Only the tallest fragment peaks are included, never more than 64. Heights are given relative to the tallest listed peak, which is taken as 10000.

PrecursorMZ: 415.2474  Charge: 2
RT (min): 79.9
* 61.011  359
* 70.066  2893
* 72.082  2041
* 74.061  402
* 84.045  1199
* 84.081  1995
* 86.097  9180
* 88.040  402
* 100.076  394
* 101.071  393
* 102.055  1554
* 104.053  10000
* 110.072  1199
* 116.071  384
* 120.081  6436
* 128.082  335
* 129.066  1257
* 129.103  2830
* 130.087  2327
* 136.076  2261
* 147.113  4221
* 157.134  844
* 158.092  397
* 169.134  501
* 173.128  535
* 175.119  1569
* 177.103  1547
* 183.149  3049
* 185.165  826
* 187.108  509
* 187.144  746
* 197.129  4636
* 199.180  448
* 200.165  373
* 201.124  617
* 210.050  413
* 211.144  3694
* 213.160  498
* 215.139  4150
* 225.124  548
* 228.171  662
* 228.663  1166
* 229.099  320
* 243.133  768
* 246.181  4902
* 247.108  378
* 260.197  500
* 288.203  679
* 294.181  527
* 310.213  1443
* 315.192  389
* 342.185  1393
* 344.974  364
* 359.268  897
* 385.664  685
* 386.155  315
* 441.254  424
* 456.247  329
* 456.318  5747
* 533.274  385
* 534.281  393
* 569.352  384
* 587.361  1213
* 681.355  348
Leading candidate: EIMPIVK [95%]
Molecular formula: C38H68N8O10S
Theoretical neutral mass: 828.4779 Da
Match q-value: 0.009
Protein's organism: Caenorhabditis elegans
Precursor neutral mass: 828.480 Da
Peak annotations: 147.113 (y1) | 246.181 (y2) | 359.268 (y3) | 456.318 (y4) | 228.663 (y4^2+) | 587.361 (y5) | 294.181 (y5^2+) | 243.133 (b2) | 129.103 (y1-18) | 130.087 (y1-17) | 228.171 (y2-18) | 225.124 (b2-18) | 102.055 (a1) | 215.139 (a2) | 183.149 (int(PI-28)) | 185.165 (int(IV-28)) | 211.144 (int(PI)) | 213.160 (int(IV)) | 229.099 (int(MP)) | 310.213 (int(PIV)) | 342.185 (int(IMP)) | 441.254 (int(MPIV)) | 70.066 (P immonium) | 72.082 (V immonium) | 84.045 (E-18 immonium) | 84.081 (K-17 immonium) | 86.097 (L/I immonium) | 104.053 (M immonium)

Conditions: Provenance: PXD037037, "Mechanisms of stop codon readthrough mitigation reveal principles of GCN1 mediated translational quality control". Species in the dataset: Caenorhabditis elegans and Homo sapiens. Protease for the digest: trypsin. Instrument: Q Exactive HF, HCD.